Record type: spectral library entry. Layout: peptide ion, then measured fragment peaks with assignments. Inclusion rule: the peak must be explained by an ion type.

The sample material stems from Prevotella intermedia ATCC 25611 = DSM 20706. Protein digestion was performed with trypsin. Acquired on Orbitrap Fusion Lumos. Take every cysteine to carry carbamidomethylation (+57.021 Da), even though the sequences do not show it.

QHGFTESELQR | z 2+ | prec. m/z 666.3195
101.071;30 = a1,
110.071;63 = immonium H,
120.080;71 = immonium F,
175.119;145 = y1,
195.088;39 = internal-HG,
248.114;271 = b2-H2O,
249.098;396 = b2-NH3,
266.125;85 = b2,
286.152;25 = y2-NH3,
303.178;46 = y2,
305.136;23 = b3-H2O,
306.120;177 = b3-NH3,
323.147;35 = b3,
416.262;73 = y3,
453.188;77 = b4-NH3,
545.304;30 = y4,
554.232;25 = b5-NH3,
593.285;26 = y10-H2O^2+,
602.292;147 = y10^2+,
632.337;209 = y5,
657.316;624 = p-H2O^2+,
761.378;169 = y6,
862.427;351 = y7,
899.351;24 = b8-NH3,
1009.495;215 = y8,
1012.447;23 = b9-NH3,
1048.507;44 = y9-H2O,
1066.517;999 = y9
Assignment confidence: almost certain, 99%